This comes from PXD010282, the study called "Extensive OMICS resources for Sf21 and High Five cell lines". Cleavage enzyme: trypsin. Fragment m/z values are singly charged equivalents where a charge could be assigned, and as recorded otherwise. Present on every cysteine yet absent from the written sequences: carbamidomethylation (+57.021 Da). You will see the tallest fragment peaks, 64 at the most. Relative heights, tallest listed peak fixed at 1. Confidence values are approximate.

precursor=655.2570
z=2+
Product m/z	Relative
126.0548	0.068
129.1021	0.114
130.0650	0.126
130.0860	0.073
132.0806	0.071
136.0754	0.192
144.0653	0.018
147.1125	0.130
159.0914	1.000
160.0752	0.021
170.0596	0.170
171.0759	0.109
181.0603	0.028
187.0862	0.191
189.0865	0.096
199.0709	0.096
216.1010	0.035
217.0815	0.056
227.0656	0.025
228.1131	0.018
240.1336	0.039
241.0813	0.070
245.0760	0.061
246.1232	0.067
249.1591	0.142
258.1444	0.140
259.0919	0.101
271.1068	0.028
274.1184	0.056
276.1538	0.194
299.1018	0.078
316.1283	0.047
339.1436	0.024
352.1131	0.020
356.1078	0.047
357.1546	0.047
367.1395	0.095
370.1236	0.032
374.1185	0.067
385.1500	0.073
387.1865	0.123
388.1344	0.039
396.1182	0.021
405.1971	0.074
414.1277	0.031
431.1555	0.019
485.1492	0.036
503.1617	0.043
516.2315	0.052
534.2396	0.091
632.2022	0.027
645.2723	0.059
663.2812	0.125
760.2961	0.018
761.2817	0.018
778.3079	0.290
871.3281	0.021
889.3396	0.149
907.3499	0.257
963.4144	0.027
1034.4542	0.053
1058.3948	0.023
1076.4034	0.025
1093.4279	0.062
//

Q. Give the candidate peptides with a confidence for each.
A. {"ESWEDEEEEK": "very strong, 99%"}

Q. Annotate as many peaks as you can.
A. 129.1021 y1-H2O, 130.0860 y1-NH3, 147.1125 y1, 159.0914 immonium W, 189.0865 a2, 199.0709 b2-H2O, 217.0815 b2, 227.0656 internal ED-H2O, 241.0813 internal EE-H2O, 245.0760 internal ED, 246.1232 internal SW-CO, 258.1444 y2-H2O, 259.0919 internal EE, 274.1184 internal SW, 276.1538 y2, 316.1283 internal WE, 356.1078 internal EDE-H2O, 370.1236 internal EEE-H2O, 374.1185 internal EDE, 385.1500 b3-H2O, 387.1865 y3-H2O, 388.1344 internal EEE, 405.1971 y3, 431.1555 internal WED, 503.1617 internal EDEE, 516.2315 y4-H2O, 534.2396 y4, 645.2723 y5-H2O, 663.2812 y5, 760.2961 y6-H2O, 761.2817 y6-NH3, 778.3079 y6, 889.3396 y7-H2O, 907.3499 y7, 1076.4034 y8-NH3, 1093.4279 y8

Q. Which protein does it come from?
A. Eukaryotic translation initiation factor 3 subunit J (LOC118266181, A0A9R0EV97, Spodoptera frugiperda), residues 35 to 44; number of other genes with the same peptide: 1.

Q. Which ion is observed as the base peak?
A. The signal at m/z 159.0914 corresponds to immonium W, namely the immonium ion of tryptophan.

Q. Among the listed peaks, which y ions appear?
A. y1, y2, y3, y4, y5, y6, y7 and y8.